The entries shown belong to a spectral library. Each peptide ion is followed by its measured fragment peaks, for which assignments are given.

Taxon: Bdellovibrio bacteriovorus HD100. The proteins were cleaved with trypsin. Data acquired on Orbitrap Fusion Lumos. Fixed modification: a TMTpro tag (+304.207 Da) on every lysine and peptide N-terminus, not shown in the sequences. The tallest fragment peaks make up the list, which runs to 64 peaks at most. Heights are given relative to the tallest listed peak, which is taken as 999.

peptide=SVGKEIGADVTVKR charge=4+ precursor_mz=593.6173
```
226.8114	55
226.8270	160
230.1696	92
233.1802	45
251.1587	55
264.1334	22
265.1567	52
274.6898	26
305.2139	73 [whole tag]
358.9018	36
388.2881	53
392.2458	88 [b1]
396.9111	27
397.2438	348
453.8058	649 [y5²⁺]
457.2737	177
463.2781	62
476.2804	64
484.6182	48
484.9521	172
490.8223	43 [b4²⁺]
490.9561	135
496.6322	78
502.6354	68
529.3057	100
537.8491	128
555.3436	114 [b5²⁺]
595.3624	464
611.8846	81 [b6²⁺]
627.7174	33 [y12³⁺]
631.8906	56 [y9²⁺]
640.3956	56 [b7²⁺]
660.7399	42 [y13³⁺]
661.4179	31
689.7484	34
733.4290	377 [b9²⁺]
737.4417	955
739.4460	999
807.5311	33 [y4]
808.9656	22
863.5119	25
864.0117	35
906.6066	59 [y5]
910.0372	33
948.5397	37
953.5602	42
989.5735	58
993.5814	36
994.0815	52
1016.5803	114
1025.0905	402
1029.0997	284
1031.1051	362
1149.6901	75 [y8]
1262.7616	35
1304.7136	63
1308.7142	24
1310.7323	34
1391.8165	32 [y10]
1888.0367	58
1900.0724	43
1906.0765	40
1917.0396	31
1934.1047	26
```
Assignment confidence: 99%

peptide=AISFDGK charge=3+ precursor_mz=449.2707
```
120.0804	999 [immonium F]
207.1122	229 [int. SF-CO]
217.0965	32 [int. SF-H2O]
226.1632	72 [y1²⁺]
226.8152	69
226.8304	39
230.1694	73
235.1069	129 [int. SF]
254.6741	34 [y2²⁺]
263.1019	121 [int. FD]
279.6817	30
305.2136	220 [whole tag]
348.2556	134 [a1]
350.1338	44 [int. SFD]
361.0265	29
375.2466	39
376.2506	971 [b1]
376.7221	26
377.2220	30
388.2873	54
442.2711	35
451.3188	268 [y1]
461.3397	130 [a2]
488.3357	28
489.3344	708 [b2]
496.2979	19
507.3363	32
508.3401	824 [y2]
548.3716	91 [a3]
557.3513	27
558.3558	634 [b3-H2O]
575.3653	26
576.3661	783 [b3]
605.3563	213 [y3-H2O]
612.3260	12
622.3666	10
623.3668	512 [y3]
677.4285	15
695.4385	47 [a4]
705.4230	28 [b4-H2O]
723.4343	32 [b4]
745.2761	15
752.4254	28 [y4-H2O]
770.4282	35 [y4]
```
Assignment confidence: 99%

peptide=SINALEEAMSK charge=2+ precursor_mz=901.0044
```
226.8187	448
230.1694	241
233.1798	123
305.2136	259 [whole tag]
356.5644	37
364.2505	69 [a1]
388.2867	99
392.2455	530 [b1]
402.2495	50
418.2979	45
451.3190	416 [y1]
477.3326	62 [a2]
487.3184	101 [b2-H2O]
505.3297	280 [b2]
522.3524	41
538.3505	656 [y2]
564.4039	37
591.3771	51 [a3]
618.3752	51
619.3727	582 [b3]
620.3672	43
662.4160	147 [a4]
669.3903	429 [y3]
675.3640	77
690.4092	572 [b4]
740.4276	556 [y4]
775.4962	103 [a5]
786.4129	66
788.4449	84
803.4929	501 [b5]
851.4604	83 [y5-H2O]
869.4688	397 [y5]
870.9712	38
891.9973	262 [precursor-H2O²⁺]
904.5461	69 [a6]
932.5343	502 [b6]
980.5069	85 [y6-H2O]
998.5120	413 [y6]
1033.5795	93 [a7]
1044.5459	47 [b7-NH3]
1061.5776	626 [b7]
1104.6135	59 [a8]
1111.5970	304 [y7]
1114.6093	41 [b8-H2O]
1132.6144	501 [b8]
1182.6241	200 [y8]
1245.6310	40
1263.6605	268 [b9]
1296.6816	250 [y9]
1332.6708	47 [b10-H2O]
1350.6857	151 [b10]
1368.6949	74
1409.7570	106 [y10]
1486.7468	37
1496.7810	132
1568.8192	97
1571.8292	91
1621.8480	102
1622.8456	134
1625.8600	98
1639.8641	742
1640.8634	999
1643.8680	738
1645.8810	650
```
Assignment confidence: 99%

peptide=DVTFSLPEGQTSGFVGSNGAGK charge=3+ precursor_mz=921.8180
```
226.8098	97
226.8248	970
227.1022	121 [int. PE]
230.1701	168
284.1237	98 [int. PEG]
301.1504	120
323.2250	172
388.2873	95
395.7329	80
412.1815	404 [int. PEGQ]
418.7276	73
420.2418	164 [b1]
430.2428	88
451.3187	275 [y1]
495.2198	72
497.2851	97 [y8²⁺]
503.7808	191
508.3394	657 [y2]
513.2290	123 [int. PEGQT]
519.3089	259 [b2]
548.3032	176
576.8134	74
579.3779	194 [y3]
580.3681	88
620.3552	197 [b3]
636.3990	445 [y4]
670.3846	100
671.3895	131
687.4006	109
688.4037	157
694.3591	85
719.4239	111
739.4376	78
740.3833	81
742.4279	79
750.4402	205 [y5]
767.4230	322 [b4]
790.4539	121
836.4460	288 [b5-H2O]
837.4681	191 [y6]
853.9545	81
854.4566	619 [b5]
859.4807	84
877.4897	278
894.4944	776 [y7]
912.0162	190
949.5294	736 [b6-H2O]
967.5397	999 [b6]
993.5650	269 [y8]
1024.5640	104
1038.0658	71
1038.5614	146
1047.0642	103
1056.5870	71
1095.6014	93
1193.6316	102 [b8]
1194.6410	103 [b8 isotope]
1197.6515	140 [y10]
1221.1523	130
1285.6819	81
1293.6779	85
1294.6880	134
1301.6963	188
1304.6974	590
```
Assignment confidence: 99%